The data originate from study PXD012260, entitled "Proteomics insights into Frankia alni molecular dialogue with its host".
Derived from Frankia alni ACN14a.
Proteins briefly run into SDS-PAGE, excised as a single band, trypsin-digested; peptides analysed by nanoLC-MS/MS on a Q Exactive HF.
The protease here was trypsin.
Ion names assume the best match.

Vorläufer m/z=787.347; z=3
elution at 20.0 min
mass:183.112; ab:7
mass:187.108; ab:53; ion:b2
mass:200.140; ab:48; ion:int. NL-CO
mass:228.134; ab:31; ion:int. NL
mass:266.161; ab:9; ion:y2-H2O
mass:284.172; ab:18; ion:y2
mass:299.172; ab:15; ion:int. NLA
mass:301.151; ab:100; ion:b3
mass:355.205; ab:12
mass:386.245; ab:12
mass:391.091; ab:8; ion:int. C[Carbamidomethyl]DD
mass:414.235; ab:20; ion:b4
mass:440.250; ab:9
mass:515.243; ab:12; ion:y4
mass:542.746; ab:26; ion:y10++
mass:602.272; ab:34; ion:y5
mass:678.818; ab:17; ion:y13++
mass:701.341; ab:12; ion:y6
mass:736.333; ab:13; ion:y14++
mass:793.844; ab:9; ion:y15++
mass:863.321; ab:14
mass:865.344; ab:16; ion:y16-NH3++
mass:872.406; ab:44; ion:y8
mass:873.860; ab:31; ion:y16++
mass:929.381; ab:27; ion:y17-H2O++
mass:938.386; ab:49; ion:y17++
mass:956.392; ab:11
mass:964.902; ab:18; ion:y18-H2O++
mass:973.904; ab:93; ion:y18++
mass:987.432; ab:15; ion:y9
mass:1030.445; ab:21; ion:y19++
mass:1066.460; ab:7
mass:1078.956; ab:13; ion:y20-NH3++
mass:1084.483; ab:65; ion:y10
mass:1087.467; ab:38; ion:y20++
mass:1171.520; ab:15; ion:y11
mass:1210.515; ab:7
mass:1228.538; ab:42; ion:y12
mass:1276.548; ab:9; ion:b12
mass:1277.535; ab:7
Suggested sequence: SVNLAEC[Carbamidomethyl]DDKGSPDGNVSC[Carbamidomethyl]AHK (0.99)
Explained intensity: 91%; Bonds covered: 17 of 21; Species: Frankia alni; Measured neutral mass: 2359.019 Da; Residues whose order the peaks leave open: S1-V2, G15-N16, C19-A20, H21-K22